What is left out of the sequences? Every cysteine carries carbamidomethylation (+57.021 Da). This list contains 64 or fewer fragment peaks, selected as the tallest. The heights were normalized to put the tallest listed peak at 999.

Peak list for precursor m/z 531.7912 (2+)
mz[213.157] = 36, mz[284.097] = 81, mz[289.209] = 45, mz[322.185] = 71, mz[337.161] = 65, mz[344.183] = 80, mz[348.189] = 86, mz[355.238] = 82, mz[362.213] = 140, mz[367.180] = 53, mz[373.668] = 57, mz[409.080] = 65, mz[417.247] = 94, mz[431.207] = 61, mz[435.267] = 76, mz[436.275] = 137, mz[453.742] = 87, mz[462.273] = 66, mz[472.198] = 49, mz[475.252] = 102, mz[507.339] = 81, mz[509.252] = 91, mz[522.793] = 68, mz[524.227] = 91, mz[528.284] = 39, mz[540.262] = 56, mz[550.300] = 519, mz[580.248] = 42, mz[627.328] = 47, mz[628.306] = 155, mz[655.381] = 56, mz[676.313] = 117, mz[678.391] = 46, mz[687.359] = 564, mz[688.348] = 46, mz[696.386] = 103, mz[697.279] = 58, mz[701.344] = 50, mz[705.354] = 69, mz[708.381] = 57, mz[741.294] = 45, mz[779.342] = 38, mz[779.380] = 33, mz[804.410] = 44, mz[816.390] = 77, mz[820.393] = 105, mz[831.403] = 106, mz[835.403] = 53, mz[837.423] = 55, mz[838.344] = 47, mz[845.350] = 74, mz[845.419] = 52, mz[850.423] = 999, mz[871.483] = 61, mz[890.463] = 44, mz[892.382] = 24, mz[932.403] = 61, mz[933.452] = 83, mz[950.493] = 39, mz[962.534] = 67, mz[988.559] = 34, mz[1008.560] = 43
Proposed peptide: LVYHDLFR (firm, 99%)
Elemental formula: C51H75N13O12; Theoretical neutral mass: 1061.5658 Da; Intensity explained: 44%; Bond coverage: 6 of 7; Order not shown by the fragments: F7-R8
Ions assigned:
322.185 y2
435.267 y3
550.300 y4
687.359 y5
344.183 y5^2+
850.423 y6
475.252 y7^2+
213.157 b2
628.306 b5
522.793 precursor-H2O^2+

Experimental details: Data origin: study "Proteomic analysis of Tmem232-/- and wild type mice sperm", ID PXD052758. The material is from Mus musculus. The study asks how loss of the transmembrane protein TMEM232 causes immotile, malformed sperm and male infertility in mice. Sperm from caudal epididymides of three Tmem232 knockout and three wild-type adult mice were compared by TMT-labelled quantitative proteomics. Experimental condition: material: sperm from caudal epididymis; time: 8 weeks old; multiplexed genotypes: Tmem232 knockout and wild type. The proteins had been digested by trypsin. The instrument was timsTOF Pro. Processing: isotope clusters collapsed and converted to charge 1; other peaks left as measured.